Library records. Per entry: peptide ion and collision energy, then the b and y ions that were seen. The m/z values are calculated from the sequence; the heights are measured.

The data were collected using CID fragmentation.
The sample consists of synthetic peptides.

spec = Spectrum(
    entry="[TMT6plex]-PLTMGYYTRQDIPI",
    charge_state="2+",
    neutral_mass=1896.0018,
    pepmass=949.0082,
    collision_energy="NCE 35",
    m_z=[440.307,541.355,585.324,656.850,672.395,720.879,729.417,741.425,778.392,834.935,842.473,883.461,892.480,1005.536,1055.543,1156.591,1168.600,1225.621,1356.662,1457.709,1555.778,1668.862],
    height=[3,3,1,2,2,2,4,1,100,55,1,8,13,2,2,1,1,3,2,3,2,5],
    annotation=["b2","b3","y5","b9^2+","b4","b10^2+","b5","y6","b11^2+","b12^2+","y7","b13^2+","b6","y8","b7","b8","y9","y10","y11","y12","b11","b12"]
)

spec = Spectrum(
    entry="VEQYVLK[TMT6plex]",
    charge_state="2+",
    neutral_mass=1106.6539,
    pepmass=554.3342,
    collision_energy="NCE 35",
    m_z=[229.118,357.177,376.276,440.279,489.360,504.800,520.240,588.428,619.309,732.393,751.492,879.550],
    height=[4,11,70,24,100,4,16,27,60,39,25,4],
    annotation=["b2","b3","y1","y5^2+","y2","y6^2+","b4","y3","b5","b6","y4","y5"]
)

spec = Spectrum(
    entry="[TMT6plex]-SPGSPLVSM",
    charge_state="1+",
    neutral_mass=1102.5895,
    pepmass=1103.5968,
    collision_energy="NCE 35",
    m_z=[317.202,471.276,546.296,558.308,633.328,655.361,768.445,787.402,867.514,954.546],
    height=[4,5,11,33,1,2,46,83,100,38],
    annotation=["b1","b3","y5","b4","y6","b5","b6","y8","b7","b8"]
)

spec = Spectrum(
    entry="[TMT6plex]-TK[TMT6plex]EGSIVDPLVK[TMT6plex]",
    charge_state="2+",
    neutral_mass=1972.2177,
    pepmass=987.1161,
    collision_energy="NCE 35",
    m_z=[376.276,475.344,588.428,644.879,685.481,688.476,693.406,749.948,799.482,800.508,817.518,822.011,874.540,899.576,961.572,1012.660,1074.656,1156.714,1173.724,1285.756,1288.751,1498.888,1597.957],
    height=[11,6,1,10,93,2,1,3,3,4,5,3,2,2,2,2,4,3,5,2,100,3,5],
    annotation=["y1","y2","y3","b8^2+","y4","b2","b9^2+","b10^2+","b11^2+","y5","b3","y11^2+","b4","y6","b5","y7","b6","y9","b7","y10","b8","b10","b11"]
)

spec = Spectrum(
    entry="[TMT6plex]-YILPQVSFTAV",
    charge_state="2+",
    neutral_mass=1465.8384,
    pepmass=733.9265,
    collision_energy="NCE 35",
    m_z=[506.318,524.271,619.402,716.454,848.451,943.581,1177.682],
    height=[50,17,83,100,50,50,17],
    annotation=["b2","y5","b3","b4","y8","b6","b8"]
)

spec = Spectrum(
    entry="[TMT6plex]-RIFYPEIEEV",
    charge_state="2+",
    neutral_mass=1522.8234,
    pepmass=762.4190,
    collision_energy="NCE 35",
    m_z=[386.271,453.774,489.255,499.355,518.295,574.837,618.298,639.358,646.424,703.880,715.351,809.487,878.414,1035.583,1148.667,1277.709],
    height=[2,2,2,1,26,11,1,60,8,100,11,17,4,11,9,8],
    annotation=["b1","b5^2+","y4","b2","b6^2+","b7^2+","y5","b8^2+","b3","b9^2+","y6","b4","y7","b6","b7","b8"]
)

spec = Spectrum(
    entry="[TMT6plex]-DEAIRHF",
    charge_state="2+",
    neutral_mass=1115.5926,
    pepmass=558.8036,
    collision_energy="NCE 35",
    m_z=[286.669,303.145,322.187,345.197,386.709,407.735,459.246,474.240,476.264,572.330,643.367,658.361,772.410,814.462],
    height=[1,20,2,25,18,70,6,17,100,3,15,15,35,26],
    annotation=["y4^2+","y2","y5^2+","b1","y6^2+","b5^2+","y3","b2","b6^2+","y4","y5","b4","y6","b5"]
)

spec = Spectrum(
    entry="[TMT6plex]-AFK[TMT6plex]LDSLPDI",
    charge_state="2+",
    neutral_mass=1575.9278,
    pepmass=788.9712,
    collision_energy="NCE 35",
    m_z=[301.207,344.182,457.266,517.326,544.298,560.842,617.384,638.871,659.325,665.910,723.424,772.409,805.534,918.618,1033.645,1120.677,1129.667,1233.761,1276.735],
    height=[3,8,2,78,14,30,73,16,5,5,100,6,1,1,6,5,1,17,1],
    annotation=["b1","y3","y4","b5^2+","y5","b6^2+","b7^2+","y9^2+","y6","b8^2+","b9^2+","y7","b3","b4","b5","b6","y8","b7","y9"]
)